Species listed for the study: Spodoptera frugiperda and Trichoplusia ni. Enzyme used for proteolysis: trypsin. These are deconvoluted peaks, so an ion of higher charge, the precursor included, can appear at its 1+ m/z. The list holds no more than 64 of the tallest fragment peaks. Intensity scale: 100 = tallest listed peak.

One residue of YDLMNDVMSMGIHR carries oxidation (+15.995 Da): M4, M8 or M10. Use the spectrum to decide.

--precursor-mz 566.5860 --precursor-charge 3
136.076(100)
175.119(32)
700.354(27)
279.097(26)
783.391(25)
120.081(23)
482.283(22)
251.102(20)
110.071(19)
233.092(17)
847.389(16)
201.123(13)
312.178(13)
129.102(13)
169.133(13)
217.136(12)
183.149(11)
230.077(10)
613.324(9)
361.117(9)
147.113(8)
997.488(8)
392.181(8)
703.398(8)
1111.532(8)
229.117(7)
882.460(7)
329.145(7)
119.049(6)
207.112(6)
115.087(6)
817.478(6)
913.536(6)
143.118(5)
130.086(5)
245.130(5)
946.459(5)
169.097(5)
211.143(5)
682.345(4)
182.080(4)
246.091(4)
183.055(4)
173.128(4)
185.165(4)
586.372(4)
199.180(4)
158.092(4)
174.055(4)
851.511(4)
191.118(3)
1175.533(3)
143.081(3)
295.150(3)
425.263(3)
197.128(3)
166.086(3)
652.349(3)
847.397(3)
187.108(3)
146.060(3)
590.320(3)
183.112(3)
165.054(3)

Placement on M8 fits y(5) at 613.324 and y(6) at 700.354; placement on M10 does not. ion(s): y(7) at 847.389, y(8) at 946.459 and y(10) at 1175.533 | fits: M8 | does not fit: M4. Site: M8. Peptide: YDLMNDVM[Oxidation]SMGIHR.

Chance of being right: 99%
Identified fragments: 136.076 = imm. Y, 175.119 = y(1), 700.354 = y(6), 279.097 = b(2), 783.391 = y(7)-CH4SO, 482.283 = y(4), 251.102 = a(2), 110.071 = imm. H, 847.389 = y(7), 201.123 = int(DL-CO), 312.178 = y(2), 217.136 = int(LM-CO), 230.077 = int(ND), 613.324 = y(5), 361.117 = int(MND), 997.488 = y(9)-CH4SO, 392.181 = b(3), 1111.532 = y(10)-CH4SO, 229.117 = int(DL), 882.460 = y(8)-CH4SO, 329.145 = int(NDV), 245.130 = int(LM), 946.459 = y(8), 682.345 = y(6)-H2O, 246.091 = int(MN), 158.092 = y(1)-NH3, 1175.533 = y(10), 295.150 = y(2)-NH3, 425.263 = y(3)